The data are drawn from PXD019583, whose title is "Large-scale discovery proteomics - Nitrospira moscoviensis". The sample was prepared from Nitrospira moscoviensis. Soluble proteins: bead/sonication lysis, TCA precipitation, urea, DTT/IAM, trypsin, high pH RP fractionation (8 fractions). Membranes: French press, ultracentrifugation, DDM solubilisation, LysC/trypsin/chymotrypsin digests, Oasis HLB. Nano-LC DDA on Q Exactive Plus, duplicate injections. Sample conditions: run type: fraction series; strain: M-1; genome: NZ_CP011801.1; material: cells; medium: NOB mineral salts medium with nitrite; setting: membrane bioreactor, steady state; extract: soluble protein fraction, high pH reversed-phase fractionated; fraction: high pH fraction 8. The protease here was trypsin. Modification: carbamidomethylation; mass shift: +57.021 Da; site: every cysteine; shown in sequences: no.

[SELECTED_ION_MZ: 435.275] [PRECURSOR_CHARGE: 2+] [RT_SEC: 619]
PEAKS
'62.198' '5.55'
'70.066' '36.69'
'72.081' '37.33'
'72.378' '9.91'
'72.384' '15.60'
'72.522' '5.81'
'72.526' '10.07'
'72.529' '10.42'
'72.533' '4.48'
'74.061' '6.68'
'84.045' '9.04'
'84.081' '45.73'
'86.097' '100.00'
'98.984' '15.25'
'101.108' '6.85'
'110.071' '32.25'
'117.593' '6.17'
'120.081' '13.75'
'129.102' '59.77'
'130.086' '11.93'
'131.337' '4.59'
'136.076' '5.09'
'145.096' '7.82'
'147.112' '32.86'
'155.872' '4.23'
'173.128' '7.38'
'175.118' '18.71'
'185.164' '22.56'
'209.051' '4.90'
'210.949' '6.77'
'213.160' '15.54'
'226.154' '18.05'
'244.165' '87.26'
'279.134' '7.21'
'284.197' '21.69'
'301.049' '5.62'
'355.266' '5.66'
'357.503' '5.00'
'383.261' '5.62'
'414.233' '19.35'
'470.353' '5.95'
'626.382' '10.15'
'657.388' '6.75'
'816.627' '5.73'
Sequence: VLAVKDPK [99%]
Modified residues: none
Monoisotopic mass: 868.5382 Da
Share of listed intensity explained: 70%
Backbone bonds with an ion: 5 of 7
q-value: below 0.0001
Species: Nitrospira moscoviensis
Neutral mass: 868.535 Da
Peak annotations: 147.112 (y(1) +K); 244.165 (y(2) +P); 657.388 (y(6)); 213.160 (b(2) +VL); 284.197 (b(3) +A); 383.261 (b(4) +V); 626.382 (b(6) +KD); 129.102 (y(1)-H2O); 130.086 (y(1)-NH3); 226.154 (y(2)-H2O); 185.164 (a(2)); 355.266 (a(4)); 414.233 (internal-AVKD); 70.066 (immonium P); 72.081 (immonium V); 84.081 (immonium K-NH3); 86.097 (immonium L/I); 101.108 (immonium K)